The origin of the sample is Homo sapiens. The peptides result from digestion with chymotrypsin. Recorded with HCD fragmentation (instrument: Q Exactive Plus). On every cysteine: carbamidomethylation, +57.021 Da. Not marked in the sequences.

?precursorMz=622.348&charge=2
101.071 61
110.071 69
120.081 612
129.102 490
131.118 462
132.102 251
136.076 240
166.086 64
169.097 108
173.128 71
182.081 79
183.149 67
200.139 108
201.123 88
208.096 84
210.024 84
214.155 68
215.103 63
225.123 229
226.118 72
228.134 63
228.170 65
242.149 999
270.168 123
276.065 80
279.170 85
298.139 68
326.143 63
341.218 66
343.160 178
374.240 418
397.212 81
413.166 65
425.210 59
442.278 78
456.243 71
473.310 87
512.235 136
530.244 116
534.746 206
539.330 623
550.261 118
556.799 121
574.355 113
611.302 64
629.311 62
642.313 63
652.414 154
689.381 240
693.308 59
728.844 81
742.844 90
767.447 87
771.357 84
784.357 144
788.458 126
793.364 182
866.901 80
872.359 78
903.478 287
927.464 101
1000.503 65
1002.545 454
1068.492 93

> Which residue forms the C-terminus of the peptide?
L/I, that is, leucine or isoleucine.

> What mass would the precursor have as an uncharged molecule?
It comes to 1242.681 Da, via (m/z − 1.00728) × 2.

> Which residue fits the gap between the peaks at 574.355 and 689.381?
Delta = 115.026; match: aspartate (D) (residue mass 115.027).

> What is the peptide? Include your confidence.
1. LQVDVDTVKGGL (99%)

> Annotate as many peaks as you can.
101.071 -> Imm-Q, 132.102 -> y1, 214.155 -> a2, 225.123 -> b2-NH3, 228.134 -> y3-H2O, 242.149 -> b2, 279.170 -> y6-NH3^2, 341.218 -> b3, 343.160 -> internal-QVD, 374.240 -> y4, 456.243 -> b4, 473.310 -> y5, 556.799 -> b11^2, 574.355 -> y6, 689.381 -> y7, 788.458 -> y8, 903.478 -> y9, 1002.545 -> y10

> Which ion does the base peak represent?
The peak at m/z 242.149 is the ion b2, which here means the first 2 residues (LQ), charge 1+.

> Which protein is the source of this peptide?
Methanethiol oxidase (SELENBP1, Q13228), residues 425 to 436.

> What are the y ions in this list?
y1, y4, y5, y6, y7, y8, y9 and y10.